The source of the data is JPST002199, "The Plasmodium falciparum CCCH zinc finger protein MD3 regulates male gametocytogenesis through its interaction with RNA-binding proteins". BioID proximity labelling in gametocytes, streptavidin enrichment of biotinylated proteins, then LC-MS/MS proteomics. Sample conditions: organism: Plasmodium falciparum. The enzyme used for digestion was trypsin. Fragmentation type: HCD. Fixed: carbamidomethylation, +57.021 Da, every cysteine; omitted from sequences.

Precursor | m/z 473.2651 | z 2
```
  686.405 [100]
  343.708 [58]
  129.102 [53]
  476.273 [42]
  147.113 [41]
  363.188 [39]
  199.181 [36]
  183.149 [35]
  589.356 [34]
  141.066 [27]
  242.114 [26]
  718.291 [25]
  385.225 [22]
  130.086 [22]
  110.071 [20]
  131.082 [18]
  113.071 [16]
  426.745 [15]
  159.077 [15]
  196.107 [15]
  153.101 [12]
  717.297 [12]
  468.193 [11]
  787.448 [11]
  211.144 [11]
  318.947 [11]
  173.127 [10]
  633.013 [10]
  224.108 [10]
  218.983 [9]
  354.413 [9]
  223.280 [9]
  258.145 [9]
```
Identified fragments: 147.11 y1 +K, 363.19 y3 +SE, 476.27 y4 +L, 589.36 y5 +I, 686.41 y6 +P, 343.71 y6(2+), 159.08 b2 +GT, 129.10 y1-H2O, 130.09 y1-NH3, 258.15 y2-H2O, 385.23 y7-H2O(2+), 141.07 b2-H2O, 242.11 b3-H2O, 131.08 a2, 183.15 PI-CO internal, 211.14 PI internal
Putative IDs: {"GTTPILSEK": "high"}
Molecular formula: C41H72N10O15
Explained intensity: 70%
Bond coverage: 6 of 8
Observed mass: 944.516 Da